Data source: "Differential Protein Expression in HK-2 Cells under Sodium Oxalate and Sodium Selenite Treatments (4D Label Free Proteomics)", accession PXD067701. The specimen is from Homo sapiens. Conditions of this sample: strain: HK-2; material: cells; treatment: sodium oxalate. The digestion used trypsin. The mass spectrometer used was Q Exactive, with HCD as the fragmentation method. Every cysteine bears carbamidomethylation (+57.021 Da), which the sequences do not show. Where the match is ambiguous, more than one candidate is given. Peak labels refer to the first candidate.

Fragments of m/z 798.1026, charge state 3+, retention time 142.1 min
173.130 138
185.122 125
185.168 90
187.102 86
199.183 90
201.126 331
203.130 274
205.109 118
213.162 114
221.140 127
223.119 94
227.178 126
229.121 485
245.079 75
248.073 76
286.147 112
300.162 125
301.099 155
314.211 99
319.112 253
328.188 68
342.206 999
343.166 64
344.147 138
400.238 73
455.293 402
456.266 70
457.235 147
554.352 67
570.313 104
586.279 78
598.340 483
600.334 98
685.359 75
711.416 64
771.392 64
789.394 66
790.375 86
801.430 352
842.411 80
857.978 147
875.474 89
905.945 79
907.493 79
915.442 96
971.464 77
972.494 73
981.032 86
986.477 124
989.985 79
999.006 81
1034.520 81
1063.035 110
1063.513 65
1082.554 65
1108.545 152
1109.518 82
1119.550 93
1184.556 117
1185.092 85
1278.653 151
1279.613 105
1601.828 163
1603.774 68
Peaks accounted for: 771.392 y6; 842.411 y7; 971.464 y8; 1108.545 y9; 1278.653 y11; 1601.828 y14; 801.430 y14++; 857.978 y15++; 907.493 y16++; 981.032 y17++; 248.073 b2; 319.112 b3; 711.416 b13++; 286.147 y2-NH3; 301.099 b3-H2O
Proposed peptides: {"CSALFVLPLLGLHEAASFYQR": "90%"}
Modified residues: only the fixed ones; Mass error: +18.8 ppm; Intensity explained: 22%; Bond coverage: 11 of 20; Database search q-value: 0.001; Protein: Transmembrane protein 33 (TMEM33, P57088); Organism: Homo sapiens; Precursor neutral mass: 2391.286 Da; Specificity: one end was not made by the enzyme; Residues whose order the peaks leave open: C1-S2, P8-L10, G11-L12, A16-R21